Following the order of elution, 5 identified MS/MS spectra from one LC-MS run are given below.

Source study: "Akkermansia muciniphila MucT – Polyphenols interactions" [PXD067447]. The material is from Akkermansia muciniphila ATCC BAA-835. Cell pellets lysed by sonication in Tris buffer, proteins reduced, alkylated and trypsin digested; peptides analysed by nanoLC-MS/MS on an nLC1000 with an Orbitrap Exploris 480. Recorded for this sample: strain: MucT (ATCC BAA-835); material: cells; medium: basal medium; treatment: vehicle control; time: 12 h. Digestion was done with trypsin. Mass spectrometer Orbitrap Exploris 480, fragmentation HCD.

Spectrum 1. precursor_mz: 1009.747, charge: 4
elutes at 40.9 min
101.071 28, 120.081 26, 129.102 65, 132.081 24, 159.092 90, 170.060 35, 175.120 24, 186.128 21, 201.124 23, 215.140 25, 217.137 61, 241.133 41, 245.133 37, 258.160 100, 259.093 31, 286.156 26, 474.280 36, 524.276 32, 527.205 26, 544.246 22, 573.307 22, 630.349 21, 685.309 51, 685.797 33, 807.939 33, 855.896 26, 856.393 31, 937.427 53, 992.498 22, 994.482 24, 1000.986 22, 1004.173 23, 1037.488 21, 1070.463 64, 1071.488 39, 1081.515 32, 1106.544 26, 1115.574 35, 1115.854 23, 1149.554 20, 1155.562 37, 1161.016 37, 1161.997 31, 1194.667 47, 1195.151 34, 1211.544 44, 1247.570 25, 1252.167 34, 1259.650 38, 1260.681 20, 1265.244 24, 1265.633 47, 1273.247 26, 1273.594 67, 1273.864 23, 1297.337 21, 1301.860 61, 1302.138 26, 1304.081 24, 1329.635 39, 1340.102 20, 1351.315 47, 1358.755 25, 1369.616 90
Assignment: MLSQLFGNRLVVANATGCSSIYGGNLPTTPWSHDSEGR
Estimated probability: 0.90
Close rivals: none
Bonds covered: 14 of 37
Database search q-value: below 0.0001
Assigned peaks:
101.071 28 [immonium Q], 120.081 26 [immonium F], 129.102 65 [unassigned], 132.081 24 [unassigned], 159.092 90 [immonium W], 170.060 35 [unassigned], 175.120 24 [y1], 186.128 21 [unassigned], 201.124 23 [unassigned], 215.140 25 [unassigned], 217.137 61 [a2], 241.133 41 [unassigned], 245.133 37 [b2], 258.160 100 [unassigned], 259.093 31 [unassigned], 286.156 26 [unassigned], 474.280 36 [unassigned], 524.276 32 [b9(2+)], 527.205 26 [unassigned], 544.246 22 [unassigned], 573.307 22 [b5], 630.349 21 [b11(2+)], 685.309 51 [y12(2+)], 685.797 33 [unassigned], 807.939 33 [b15(2+)], 855.896 26 [y16(2+)], 856.393 31 [y16(2+) isotope], 937.427 53 [y17(2+)], 992.498 22 [unassigned], 994.482 24 [unassigned], 1000.986 22 [unassigned], 1004.173 23 [unassigned], 1037.488 21 [y19(2+)], 1070.463 64 [y9], 1071.488 39 [unassigned], 1081.515 32 [unassigned], 1106.544 26 [unassigned], 1115.574 35 [unassigned], 1115.854 23 [unassigned], 1149.554 20 [unassigned], 1155.562 37 [unassigned], 1161.016 37 [y22(2+)], 1161.997 31 [unassigned], 1194.667 47 [unassigned], 1195.151 34 [unassigned], 1211.544 44 [y23(2+)], 1247.570 25 [unassigned], 1252.167 34 [unassigned], 1259.650 38 [unassigned], 1260.681 20 [unassigned], 1265.244 24 [unassigned], 1265.633 47 [unassigned], 1273.247 26 [unassigned], 1273.594 67 [unassigned], 1273.864 23 [unassigned], 1297.337 21 [unassigned], 1301.860 61 [unassigned], 1302.138 26 [unassigned], 1304.081 24 [y25(2+)], 1329.635 39 [unassigned], 1340.102 20 [unassigned], 1351.315 47 [unassigned], 1358.755 25 [b12], 1369.616 90 [y12]

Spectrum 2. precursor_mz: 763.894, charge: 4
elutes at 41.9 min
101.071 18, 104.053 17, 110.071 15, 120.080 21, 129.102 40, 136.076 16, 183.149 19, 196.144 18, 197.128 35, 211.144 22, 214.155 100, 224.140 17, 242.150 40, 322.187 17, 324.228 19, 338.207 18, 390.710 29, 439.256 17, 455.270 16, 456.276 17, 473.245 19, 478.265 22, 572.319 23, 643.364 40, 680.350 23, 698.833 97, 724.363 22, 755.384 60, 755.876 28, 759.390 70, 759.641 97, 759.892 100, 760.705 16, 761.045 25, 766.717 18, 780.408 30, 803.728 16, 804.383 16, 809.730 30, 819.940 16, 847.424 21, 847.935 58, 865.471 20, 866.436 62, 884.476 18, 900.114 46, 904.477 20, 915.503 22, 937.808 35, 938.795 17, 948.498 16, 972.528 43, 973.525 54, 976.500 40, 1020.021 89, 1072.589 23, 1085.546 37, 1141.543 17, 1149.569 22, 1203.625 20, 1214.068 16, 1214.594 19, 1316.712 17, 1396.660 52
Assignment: QILTGLEQMSGSIGKLPQDFEHAVNSPR
Estimated probability: 0.99
Close rivals: none
Bonds covered: 16 of 27
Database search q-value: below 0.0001
Assigned peaks:
101.071 18 [a1], 104.053 17 [immonium M], 110.071 15 [immonium H], 120.080 21 [immonium F], 129.102 40 [unassigned], 136.076 16 [unassigned], 183.149 19 [internal LP-CO], 196.144 18 [unassigned], 197.128 35 [unassigned], 211.144 22 [internal LP], 214.155 100 [a2], 224.140 17 [b2-H2O], 242.150 40 [b2], 322.187 17 [unassigned], 324.228 19 [unassigned], 338.207 18 [b3-NH3], 390.710 29 [y7(2+)], 439.256 17 [b4-NH3], 455.270 16 [unassigned], 456.276 17 [unassigned], 473.245 19 [y4], 478.265 22 [unassigned], 572.319 23 [y5], 643.364 40 [unassigned], 680.350 23 [y19(3+)], 698.833 97 [y12(2+)], 724.363 22 [unassigned], 755.384 60 [y13(2+)], 755.876 28 [unassigned], 759.390 70 [p-H2O(4+)], 759.641 97 [p-NH3(4+)], 759.892 100 [p-NH3(4+) isotope], 760.705 16 [unassigned], 761.045 25 [unassigned], 766.717 18 [y21(3+)], 780.408 30 [y7], 803.728 16 [unassigned], 804.383 16 [unassigned], 809.730 30 [y22(3+)], 819.940 16 [unassigned], 847.424 21 [y23(3+)], 847.935 58 [y15(2+)], 865.471 20 [b8-H2O], 866.436 62 [y24(3+)], 884.476 18 [unassigned], 900.114 46 [y25(3+)], 904.477 20 [y16(2+)], 915.503 22 [unassigned], 937.808 35 [y26(3+)], 938.795 17 [unassigned], 948.498 16 [unassigned], 972.528 43 [unassigned], 973.525 54 [unassigned], 976.500 40 [y18(2+)], 1020.021 89 [y19(2+)], 1072.589 23 [unassigned], 1085.546 37 [y20(2+)], 1141.543 17 [unassigned], 1149.569 22 [y21(2+)], 1203.625 20 [unassigned], 1214.068 16 [unassigned], 1214.594 19 [unassigned], 1316.712 17 [unassigned], 1396.660 52 [y12]

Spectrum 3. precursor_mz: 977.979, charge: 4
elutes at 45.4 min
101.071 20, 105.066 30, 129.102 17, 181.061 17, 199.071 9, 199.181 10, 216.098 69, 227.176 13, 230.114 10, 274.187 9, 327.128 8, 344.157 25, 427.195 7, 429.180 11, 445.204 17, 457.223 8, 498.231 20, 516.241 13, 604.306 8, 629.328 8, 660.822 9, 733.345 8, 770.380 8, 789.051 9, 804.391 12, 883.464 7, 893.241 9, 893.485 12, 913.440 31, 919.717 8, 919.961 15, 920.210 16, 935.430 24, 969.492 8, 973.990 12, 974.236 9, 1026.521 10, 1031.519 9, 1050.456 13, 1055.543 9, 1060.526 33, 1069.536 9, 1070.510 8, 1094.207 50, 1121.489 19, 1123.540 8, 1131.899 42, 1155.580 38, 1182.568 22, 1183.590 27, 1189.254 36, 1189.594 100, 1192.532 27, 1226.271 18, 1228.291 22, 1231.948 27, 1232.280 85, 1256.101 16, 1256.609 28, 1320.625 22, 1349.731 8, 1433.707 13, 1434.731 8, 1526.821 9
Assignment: SQQTAITPTRAQDFPEWYQQVIKAADMAENSEVR
Estimated probability: 0.99
Close rivals: none
Bonds covered: 19 of 33
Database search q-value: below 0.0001
Assigned peaks:
101.071 20 [immonium Q], 105.066 30 [unassigned], 129.102 17 [unassigned], 181.061 17 [unassigned], 199.071 9 [b2-NH3], 199.181 10 [unassigned], 216.098 69 [b2], 227.176 13 [unassigned], 230.114 10 [internal QT], 274.187 9 [y2], 327.128 8 [b3-NH3], 344.157 25 [b3], 427.195 7 [b4-H2O], 429.180 11 [unassigned], 445.204 17 [b4], 457.223 8 [unassigned], 498.231 20 [b5-H2O], 516.241 13 [b5], 604.306 8 [y5], 629.328 8 [b6], 660.822 9 [y12(2+)], 733.345 8 [y6], 770.380 8 [unassigned], 789.051 9 [unassigned], 804.391 12 [y7], 883.464 7 [unassigned], 893.241 9 [unassigned], 893.485 12 [unassigned], 913.440 31 [unassigned], 919.717 8 [unassigned], 919.961 15 [unassigned], 920.210 16 [unassigned], 935.430 24 [y8], 969.492 8 [unassigned], 973.990 12 [unassigned], 974.236 9 [unassigned], 1026.521 10 [unassigned], 1031.519 9 [unassigned], 1050.456 13 [y9], 1055.543 9 [unassigned], 1060.526 33 [y27(3+)], 1069.536 9 [y18(2+)], 1070.510 8 [unassigned], 1094.207 50 [y28(3+)], 1121.489 19 [y10], 1123.540 8 [unassigned], 1131.899 42 [y29(3+)], 1155.580 38 [y30(3+)], 1182.568 22 [y20(2+)], 1183.590 27 [unassigned], 1189.254 36 [y31(3+)], 1189.594 100 [y31(3+) isotope], 1192.532 27 [y11], 1226.271 18 [unassigned], 1228.291 22 [unassigned], 1231.948 27 [y32(3+)], 1232.280 85 [y32(3+) isotope], 1256.101 16 [y21(2+)], 1256.609 28 [y21(2+) isotope], 1320.625 22 [y12], 1349.731 8 [unassigned], 1433.707 13 [y13], 1434.731 8 [unassigned], 1526.821 9 [unassigned]

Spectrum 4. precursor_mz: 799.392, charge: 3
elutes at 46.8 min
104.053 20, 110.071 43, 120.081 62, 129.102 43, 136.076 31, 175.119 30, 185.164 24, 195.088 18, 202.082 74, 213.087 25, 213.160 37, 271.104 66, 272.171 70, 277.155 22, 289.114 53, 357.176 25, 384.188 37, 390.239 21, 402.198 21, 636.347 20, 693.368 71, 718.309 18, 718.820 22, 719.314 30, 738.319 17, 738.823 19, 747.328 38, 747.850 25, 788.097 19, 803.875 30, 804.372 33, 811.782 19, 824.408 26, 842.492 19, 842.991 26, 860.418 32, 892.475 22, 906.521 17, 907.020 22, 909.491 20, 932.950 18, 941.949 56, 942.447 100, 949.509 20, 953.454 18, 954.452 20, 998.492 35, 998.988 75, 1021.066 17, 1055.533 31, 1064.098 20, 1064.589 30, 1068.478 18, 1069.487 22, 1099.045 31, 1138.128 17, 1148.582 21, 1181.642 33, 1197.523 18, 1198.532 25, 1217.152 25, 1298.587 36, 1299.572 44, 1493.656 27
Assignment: SNSLLYLIGHTEDEMGGSVFAR
Estimated probability: 0.99
Close rivals: none
Bonds covered: 10 of 21
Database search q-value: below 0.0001
Assigned peaks:
104.053 20 [immonium M], 110.071 43 [immonium H], 120.081 62 [immonium F], 129.102 43 [unassigned], 136.076 31 [immonium Y], 175.119 30 [y1], 185.164 24 [unassigned], 195.088 18 [unassigned], 202.082 74 [b2], 213.087 25 [unassigned], 213.160 37 [unassigned], 271.104 66 [b3-H2O], 272.171 70 [unassigned], 277.155 22 [unassigned], 289.114 53 [b3], 357.176 25 [unassigned], 384.188 37 [b4-H2O], 390.239 21 [internal LLY], 402.198 21 [b4], 636.347 20 [y6], 693.368 71 [y7], 718.309 18 [unassigned], 718.820 22 [unassigned], 719.314 30 [unassigned], 738.319 17 [y14-NH3(2+)], 738.823 19 [y14-NH3(2+) isotope], 747.328 38 [unassigned], 747.850 25 [unassigned], 788.097 19 [unassigned], 803.875 30 [unassigned], 804.372 33 [unassigned], 811.782 19 [unassigned], 824.408 26 [y8], 842.492 19 [unassigned], 842.991 26 [unassigned], 860.418 32 [unassigned], 892.475 22 [unassigned], 906.521 17 [unassigned], 907.020 22 [unassigned], 909.491 20 [unassigned], 932.950 18 [unassigned], 941.949 56 [unassigned], 942.447 100 [unassigned], 949.509 20 [unassigned], 953.454 18 [y9], 954.452 20 [y9 isotope], 998.492 35 [unassigned], 998.988 75 [unassigned], 1021.066 17 [unassigned], 1055.533 31 [unassigned], 1064.098 20 [unassigned], 1064.589 30 [unassigned], 1068.478 18 [y10], 1069.487 22 [y10 isotope], 1099.045 31 [unassigned], 1138.128 17 [unassigned], 1148.582 21 [unassigned], 1181.642 33 [b11-H2O], 1197.523 18 [y11], 1198.532 25 [y11 isotope], 1217.152 25 [unassigned], 1298.587 36 [unassigned], 1299.572 44 [unassigned], 1493.656 27 [unassigned]

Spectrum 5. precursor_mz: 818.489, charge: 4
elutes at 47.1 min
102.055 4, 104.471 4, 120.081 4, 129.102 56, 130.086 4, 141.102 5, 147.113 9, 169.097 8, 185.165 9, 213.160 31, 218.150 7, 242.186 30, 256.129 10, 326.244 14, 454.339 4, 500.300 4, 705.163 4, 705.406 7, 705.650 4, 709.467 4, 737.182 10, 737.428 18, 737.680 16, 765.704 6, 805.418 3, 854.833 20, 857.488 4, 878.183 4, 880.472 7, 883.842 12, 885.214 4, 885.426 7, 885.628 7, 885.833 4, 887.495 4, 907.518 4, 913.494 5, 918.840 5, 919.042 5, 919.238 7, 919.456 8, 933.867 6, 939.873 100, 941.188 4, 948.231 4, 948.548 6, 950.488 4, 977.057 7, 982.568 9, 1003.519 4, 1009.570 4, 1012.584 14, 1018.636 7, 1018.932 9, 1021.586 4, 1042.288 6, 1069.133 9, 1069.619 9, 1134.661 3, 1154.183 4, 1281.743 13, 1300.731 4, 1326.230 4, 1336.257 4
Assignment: VLLKPASPGTGLIAGNTIRAVLEAAGVRDIVAK
Estimated probability: 0.90
Close rivals: none
Bonds covered: 14 of 32
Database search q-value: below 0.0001
Assigned peaks:
102.055 4 [immonium E], 104.471 4 [unassigned], 120.081 4 [unassigned], 129.102 56 [y1-H2O], 130.086 4 [y1-NH3], 141.102 5 [internal PA-CO], 147.113 9 [y1], 169.097 8 [internal PA], 185.165 9 [a2], 213.160 31 [b2], 218.150 7 [y2], 242.186 30 [internal LK], 256.129 10 [internal PAS], 326.244 14 [b3], 454.339 4 [b4], 500.300 4 [y10(2+)], 705.163 4 [unassigned], 705.406 7 [unassigned], 705.650 4 [unassigned], 709.467 4 [b7], 737.182 10 [y30(4+)], 737.428 18 [y30(4+) isotope], 737.680 16 [y30(4+) 2nd isotope], 765.704 6 [unassigned], 805.418 3 [unassigned], 854.833 20 [y26(3+)], 857.488 4 [unassigned], 878.183 4 [unassigned], 880.472 7 [unassigned], 883.842 12 [y27(3+)], 885.214 4 [unassigned], 885.426 7 [unassigned], 885.628 7 [unassigned], 885.833 4 [unassigned], 887.495 4 [unassigned], 907.518 4 [y28(3+)], 913.494 5 [unassigned], 918.840 5 [unassigned], 919.042 5 [unassigned], 919.238 7 [unassigned], 919.456 8 [unassigned], 933.867 6 [unassigned], 939.873 100 [y29(3+)], 941.188 4 [unassigned], 948.231 4 [unassigned], 948.548 6 [y18(2+)], 950.488 4 [unassigned], 977.057 7 [y19(2+)], 982.568 9 [y30(3+)], 1003.519 4 [unassigned], 1009.570 4 [unassigned], 1012.584 14 [y20(2+)], 1018.636 7 [unassigned], 1018.932 9 [unassigned], 1021.586 4 [unassigned], 1042.288 6 [b32(3+)], 1069.133 9 [y21(2+)], 1069.619 9 [unassigned], 1134.661 3 [unassigned], 1154.183 4 [y23(2+)], 1281.743 13 [y26(2+)], 1300.731 4 [unassigned], 1326.230 4 [unassigned], 1336.257 4 [unassigned]